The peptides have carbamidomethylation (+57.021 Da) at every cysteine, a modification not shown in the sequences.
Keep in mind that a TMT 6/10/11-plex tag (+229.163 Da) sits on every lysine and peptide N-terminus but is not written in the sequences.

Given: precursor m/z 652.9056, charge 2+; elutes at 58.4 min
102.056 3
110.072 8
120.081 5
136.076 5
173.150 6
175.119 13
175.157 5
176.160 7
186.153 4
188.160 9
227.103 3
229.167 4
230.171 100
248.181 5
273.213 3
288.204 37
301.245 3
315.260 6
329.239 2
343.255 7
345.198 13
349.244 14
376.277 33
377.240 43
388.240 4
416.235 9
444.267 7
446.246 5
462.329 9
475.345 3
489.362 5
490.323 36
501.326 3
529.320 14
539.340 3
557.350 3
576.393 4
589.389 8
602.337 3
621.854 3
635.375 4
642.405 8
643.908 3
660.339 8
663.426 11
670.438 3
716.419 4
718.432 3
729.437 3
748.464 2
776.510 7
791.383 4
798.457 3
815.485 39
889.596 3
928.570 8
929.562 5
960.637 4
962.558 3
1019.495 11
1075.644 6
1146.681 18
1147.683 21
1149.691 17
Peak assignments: immonium E 102.056; immonium F 120.081; intact tag 230.171; a(1) 349.244; y(1) 376.277; b(1) 377.240; a(2) 462.329; b(2) 490.323; y(3) 589.389; b(4) 716.419; y(4) 718.432; y(5)-NH3 798.457; b(5) 815.485; y(6) 928.570
Likeliest peptide: FLPEVNK (0.98)
Mass error: +4.7 ppm | Share of listed intensity explained: 47% | Backbone bonds with an ion: 6 of 6 | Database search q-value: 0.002 | Protein's organism: Oreochromis niloticus | Neutral mass: 1303.797 Da | Order not shown by the fragments: none

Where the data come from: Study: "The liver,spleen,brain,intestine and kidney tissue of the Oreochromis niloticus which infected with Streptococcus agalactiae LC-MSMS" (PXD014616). Sample from Oreochromis niloticus niloticus. Sample conditions: fraction: 5. Protease for the digest: trypsin. Data were collected with HCD fragmentation on Q Exactive.